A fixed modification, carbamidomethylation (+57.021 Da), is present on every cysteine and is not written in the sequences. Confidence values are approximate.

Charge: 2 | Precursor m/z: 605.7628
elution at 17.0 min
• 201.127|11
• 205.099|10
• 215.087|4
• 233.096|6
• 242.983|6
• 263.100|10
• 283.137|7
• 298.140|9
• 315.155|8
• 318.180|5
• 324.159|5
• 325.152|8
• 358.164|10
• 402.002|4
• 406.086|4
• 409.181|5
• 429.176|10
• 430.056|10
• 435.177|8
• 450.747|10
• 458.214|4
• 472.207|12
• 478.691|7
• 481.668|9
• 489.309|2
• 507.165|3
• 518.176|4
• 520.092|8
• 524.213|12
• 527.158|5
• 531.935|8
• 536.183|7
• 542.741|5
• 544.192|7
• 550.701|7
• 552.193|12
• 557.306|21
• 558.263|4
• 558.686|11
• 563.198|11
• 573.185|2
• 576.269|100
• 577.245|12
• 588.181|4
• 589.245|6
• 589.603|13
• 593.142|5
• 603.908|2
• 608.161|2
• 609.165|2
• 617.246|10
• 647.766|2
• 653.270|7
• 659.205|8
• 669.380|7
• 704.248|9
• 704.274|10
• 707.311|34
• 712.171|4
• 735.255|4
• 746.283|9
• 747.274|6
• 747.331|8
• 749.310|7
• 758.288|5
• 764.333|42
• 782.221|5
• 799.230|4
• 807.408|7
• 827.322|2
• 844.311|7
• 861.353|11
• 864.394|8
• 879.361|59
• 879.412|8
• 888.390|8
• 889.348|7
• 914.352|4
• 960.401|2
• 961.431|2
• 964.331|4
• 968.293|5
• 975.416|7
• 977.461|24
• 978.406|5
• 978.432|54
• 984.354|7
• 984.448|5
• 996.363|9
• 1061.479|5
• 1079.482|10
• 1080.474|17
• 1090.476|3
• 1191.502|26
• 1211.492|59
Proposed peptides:
1. MTVDGMSGNNGK [confident]
Formula: C46H79N15O19S2
Residues whose order the peaks leave open: S7-N9, N10-K12
Explained peaks: y3 at 318.180; y6 at 576.269; y7 at 707.311; y8 at 764.333; y9 at 879.361; y10 at 978.432; y11 at 1079.482; b2 at 233.096; y5-NH3 at 472.207; y6-H2O at 558.263; y9-H2O at 861.353; y11-H2O at 1061.479; b2-H2O at 215.087; b4-H2O at 429.176; b6-H2O at 617.246; b7-H2O at 704.274; a2 at 205.099

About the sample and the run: Taxonomy: Flavobacterium johnsoniae. The protease here was trypsin. Acquisition instrument: timsTOF Pro.